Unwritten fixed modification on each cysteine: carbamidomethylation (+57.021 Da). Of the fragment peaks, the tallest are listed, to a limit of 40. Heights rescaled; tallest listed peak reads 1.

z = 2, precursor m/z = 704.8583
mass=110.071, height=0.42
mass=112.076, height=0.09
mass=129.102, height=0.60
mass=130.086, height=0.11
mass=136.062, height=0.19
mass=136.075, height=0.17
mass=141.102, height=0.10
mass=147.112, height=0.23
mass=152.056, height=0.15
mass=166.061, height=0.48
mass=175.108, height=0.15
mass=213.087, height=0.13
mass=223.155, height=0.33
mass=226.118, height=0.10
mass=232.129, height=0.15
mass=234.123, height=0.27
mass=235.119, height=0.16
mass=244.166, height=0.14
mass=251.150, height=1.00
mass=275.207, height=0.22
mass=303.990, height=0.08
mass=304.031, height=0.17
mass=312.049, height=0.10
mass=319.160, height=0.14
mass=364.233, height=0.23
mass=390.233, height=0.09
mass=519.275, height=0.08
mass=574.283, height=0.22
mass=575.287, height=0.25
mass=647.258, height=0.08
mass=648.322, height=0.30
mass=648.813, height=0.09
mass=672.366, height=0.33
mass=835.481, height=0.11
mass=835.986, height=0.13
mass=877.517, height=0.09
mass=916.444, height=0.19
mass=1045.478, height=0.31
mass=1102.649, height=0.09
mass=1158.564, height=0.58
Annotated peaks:
147.112: y1 +K
275.207: y2 +K
390.233: y3 +D
519.275: y4 +E
916.444: y7 +SFY
1045.478: y8 +E
1158.564: y9 +I
648.322: y10^2+ +H
251.150: b2 +IH
364.233: b3 +I
129.102: y1-18
130.086: y1-17
223.155: a2
110.071: imm. H
136.075: imm. Y
Candidate peptides:
1. IHIESFYEDKK, probability 99%
Modifications: none | Chemical formula: C65H97N15O20 | Mass error: -1.0 ppm | Explained intensity: 55% | Backbone bonds with an ion: 8 of 10 | Order taken from the database: S5-Y7

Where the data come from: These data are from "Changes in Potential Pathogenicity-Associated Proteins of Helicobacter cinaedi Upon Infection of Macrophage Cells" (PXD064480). Taxonomy: Helicobacter cinaedi CCUG 18818 = ATCC BAA-847. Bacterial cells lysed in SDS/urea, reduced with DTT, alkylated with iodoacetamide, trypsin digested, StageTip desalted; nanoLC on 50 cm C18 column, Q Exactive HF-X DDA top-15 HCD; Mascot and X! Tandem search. Recorded for this sample: strain: ATCC BAA-847. Enzyme used for proteolysis: trypsin.